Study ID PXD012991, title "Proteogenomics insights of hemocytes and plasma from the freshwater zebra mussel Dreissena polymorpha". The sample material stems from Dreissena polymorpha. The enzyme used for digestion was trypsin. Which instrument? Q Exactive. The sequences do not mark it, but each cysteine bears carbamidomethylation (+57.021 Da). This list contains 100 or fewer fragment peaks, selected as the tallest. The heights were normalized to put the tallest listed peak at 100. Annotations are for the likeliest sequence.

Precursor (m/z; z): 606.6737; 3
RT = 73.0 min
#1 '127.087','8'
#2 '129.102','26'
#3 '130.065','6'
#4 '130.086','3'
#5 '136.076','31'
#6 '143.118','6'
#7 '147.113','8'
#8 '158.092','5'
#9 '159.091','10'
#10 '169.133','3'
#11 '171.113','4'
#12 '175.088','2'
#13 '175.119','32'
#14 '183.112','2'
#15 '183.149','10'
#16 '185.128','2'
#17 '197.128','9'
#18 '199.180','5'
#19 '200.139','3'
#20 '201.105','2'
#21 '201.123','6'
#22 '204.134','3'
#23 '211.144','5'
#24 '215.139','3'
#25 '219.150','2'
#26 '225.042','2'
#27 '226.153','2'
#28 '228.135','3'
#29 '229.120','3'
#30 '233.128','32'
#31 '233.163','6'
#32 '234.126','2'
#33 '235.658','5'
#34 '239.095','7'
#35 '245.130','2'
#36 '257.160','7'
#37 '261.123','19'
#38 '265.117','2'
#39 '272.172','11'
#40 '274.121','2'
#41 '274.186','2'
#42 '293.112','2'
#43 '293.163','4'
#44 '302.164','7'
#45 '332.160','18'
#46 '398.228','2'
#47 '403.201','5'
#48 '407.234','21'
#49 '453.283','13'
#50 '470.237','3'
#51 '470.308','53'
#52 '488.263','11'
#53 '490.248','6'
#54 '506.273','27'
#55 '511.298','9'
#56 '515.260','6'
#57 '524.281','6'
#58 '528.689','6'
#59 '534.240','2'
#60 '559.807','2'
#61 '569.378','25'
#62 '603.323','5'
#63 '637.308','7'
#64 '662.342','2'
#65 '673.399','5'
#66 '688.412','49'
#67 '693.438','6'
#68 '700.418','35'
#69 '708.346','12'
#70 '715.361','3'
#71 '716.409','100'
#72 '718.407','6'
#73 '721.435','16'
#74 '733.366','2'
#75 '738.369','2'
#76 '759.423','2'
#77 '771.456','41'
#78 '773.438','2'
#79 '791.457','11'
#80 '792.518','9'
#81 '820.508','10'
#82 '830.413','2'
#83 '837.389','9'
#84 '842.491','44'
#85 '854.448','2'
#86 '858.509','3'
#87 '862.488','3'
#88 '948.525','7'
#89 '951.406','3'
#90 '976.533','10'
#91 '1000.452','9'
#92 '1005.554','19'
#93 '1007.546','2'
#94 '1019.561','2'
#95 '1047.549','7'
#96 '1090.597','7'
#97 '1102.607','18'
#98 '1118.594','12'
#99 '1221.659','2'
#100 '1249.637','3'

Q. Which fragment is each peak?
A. y1 (175.119), y2 (274.186), y4 (470.308), y4 2+ (235.658), y5 (569.378), y6 (700.418), y7 (771.456), y8 (842.491), y9 (1005.554), y10 (1102.607), b4 (506.273), b5 (603.323), b5 2+ (302.164), b6 (716.409), b7 2+ (407.234), b8 (976.533), b9 (1047.549), b9 2+ (524.281), b10 (1118.594), b10 2+ (559.807), b11 (1249.637), y1-NH3 (158.092), y2-NH3 (257.160), y4-NH3 (453.283), b4-H2O (488.263), b4-NH3 2+ (245.130), b5-H2O 2+ (293.163), b7-H2O 2+ (398.228), a6 (688.412), a8 (948.525), a9 (1019.561), a10 (1090.597), internal VP-CO (169.133), internal PL-CO (183.149), internal VP (197.128), internal PL (211.144), internal PY-CO (233.128), internal PY (261.123), internal AAM (274.121), internal PYA (332.160), internal PYAAM (534.240), immonium Y (136.076)

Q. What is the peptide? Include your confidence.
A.
  RFTTPLPYAAMVPVVR, probability 99%

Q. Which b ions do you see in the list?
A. b4, b5, b6, b7, b8, b9, b10 and b11.

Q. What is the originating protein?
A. Reelin (DPMN_004902, A0A9D4RW06), residues 750 to 765.

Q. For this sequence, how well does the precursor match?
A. Theoretical m/z = 606.6747, thus error = -1.6 ppm.

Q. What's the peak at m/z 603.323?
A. At m/z 603.323: b5, corresponding to the first 5 residues (RFTTP), charge 1+.